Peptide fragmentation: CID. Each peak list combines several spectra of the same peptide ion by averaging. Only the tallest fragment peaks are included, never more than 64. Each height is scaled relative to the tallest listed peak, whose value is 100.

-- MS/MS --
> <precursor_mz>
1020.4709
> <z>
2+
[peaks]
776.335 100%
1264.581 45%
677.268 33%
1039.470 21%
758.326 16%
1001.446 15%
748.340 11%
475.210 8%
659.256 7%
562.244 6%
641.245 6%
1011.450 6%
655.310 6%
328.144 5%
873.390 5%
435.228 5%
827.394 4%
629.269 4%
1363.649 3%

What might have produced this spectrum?
1. PTEFSDVPGAPDTAGYYPR (prob. 0.99)

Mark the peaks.
435.228: y3
655.310: y5
827.394: y7
1039.470: y9
1264.581: y12
1363.649: y13
328.144: b3
475.210: b4
562.244: b5
677.268: b6
776.335: b7
873.390: b8
1001.446: b10
659.256: b6-H2O
758.326: b7-H2O
748.340: a7
1011.450: prec-H2O^2

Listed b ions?
b3, b4, b5, b6, b7, b8 and b10.

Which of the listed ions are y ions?
y3, y5, y7, y9, y12 and y13.

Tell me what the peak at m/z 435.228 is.
The peak at m/z 435.228 belongs to y3, i.e. the last 3 residues (YPR), charge 1+.